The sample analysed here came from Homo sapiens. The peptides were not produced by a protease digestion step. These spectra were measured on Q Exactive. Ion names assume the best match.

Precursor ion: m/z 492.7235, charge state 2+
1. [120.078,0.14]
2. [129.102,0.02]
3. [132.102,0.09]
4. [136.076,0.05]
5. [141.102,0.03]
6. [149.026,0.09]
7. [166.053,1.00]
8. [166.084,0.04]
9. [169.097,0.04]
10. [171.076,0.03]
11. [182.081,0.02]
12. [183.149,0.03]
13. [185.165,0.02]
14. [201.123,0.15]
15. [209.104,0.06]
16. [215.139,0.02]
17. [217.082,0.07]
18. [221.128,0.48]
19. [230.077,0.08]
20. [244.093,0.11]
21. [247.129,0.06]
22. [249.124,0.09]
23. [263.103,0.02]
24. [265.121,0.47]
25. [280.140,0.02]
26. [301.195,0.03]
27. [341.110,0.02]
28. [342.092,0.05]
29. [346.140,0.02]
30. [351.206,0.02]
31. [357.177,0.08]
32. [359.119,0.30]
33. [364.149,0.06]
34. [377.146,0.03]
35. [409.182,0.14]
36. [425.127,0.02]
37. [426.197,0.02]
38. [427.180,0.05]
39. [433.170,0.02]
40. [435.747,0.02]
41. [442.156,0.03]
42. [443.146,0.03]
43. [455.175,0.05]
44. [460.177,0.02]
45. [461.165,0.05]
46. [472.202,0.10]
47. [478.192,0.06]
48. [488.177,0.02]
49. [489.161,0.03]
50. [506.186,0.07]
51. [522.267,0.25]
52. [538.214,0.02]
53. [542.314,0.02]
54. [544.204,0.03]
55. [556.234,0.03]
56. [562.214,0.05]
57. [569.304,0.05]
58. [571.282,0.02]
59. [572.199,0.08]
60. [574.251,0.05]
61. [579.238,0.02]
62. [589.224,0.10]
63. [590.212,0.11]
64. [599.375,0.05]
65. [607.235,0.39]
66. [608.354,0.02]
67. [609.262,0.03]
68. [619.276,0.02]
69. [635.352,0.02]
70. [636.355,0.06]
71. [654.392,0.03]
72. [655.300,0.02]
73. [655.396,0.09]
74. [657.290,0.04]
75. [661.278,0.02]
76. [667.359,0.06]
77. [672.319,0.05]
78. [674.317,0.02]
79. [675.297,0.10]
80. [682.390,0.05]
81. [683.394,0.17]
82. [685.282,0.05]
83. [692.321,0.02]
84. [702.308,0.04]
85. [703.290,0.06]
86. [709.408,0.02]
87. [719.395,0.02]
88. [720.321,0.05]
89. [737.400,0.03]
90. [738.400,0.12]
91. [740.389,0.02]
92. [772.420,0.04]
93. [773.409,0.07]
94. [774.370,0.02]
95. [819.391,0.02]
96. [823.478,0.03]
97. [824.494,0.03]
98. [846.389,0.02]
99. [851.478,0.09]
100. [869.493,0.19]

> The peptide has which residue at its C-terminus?
M (methionine).

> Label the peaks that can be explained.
{"y1 +M[Oxidation]": 166.05, "y2 +V": 265.12, "b2 +TF": 249.12, "b3 +D": 364.15, "b4 +N": 478.19, "b5 +E": 607.24, "b6 +I": 720.32, "b7 +V": 819.39, "y2-CH4SO": 201.12, "y6-CH4SO": 672.32, "b3-H2O": 346.14, "b4-NH3": 461.17, "b5-H2O": 589.22, "b5-NH3": 590.21, "b6-H2O": 702.31, "b6-NH3": 703.29, "a2": 221.13, "a5": 579.24, "a6": 692.32, "DN internal": 230.08, "NE internal": 244.09, "FD internal": 263.10, "DNE-H2O internal": 341.11, "NEI internal": 357.18, "DNE internal": 359.12, "FDN internal": 377.15, "DNEI internal": 472.20, "FDNE internal": 506.19}

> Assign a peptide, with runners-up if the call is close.
TFDNEIVM[Oxidation], probability 99%

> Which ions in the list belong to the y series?
y1 and y2.

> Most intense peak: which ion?
The peak at m/z 166.053 is y1: the last residue (M), charge 1+.

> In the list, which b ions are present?
b2, b3, b4, b5, b6 and b7.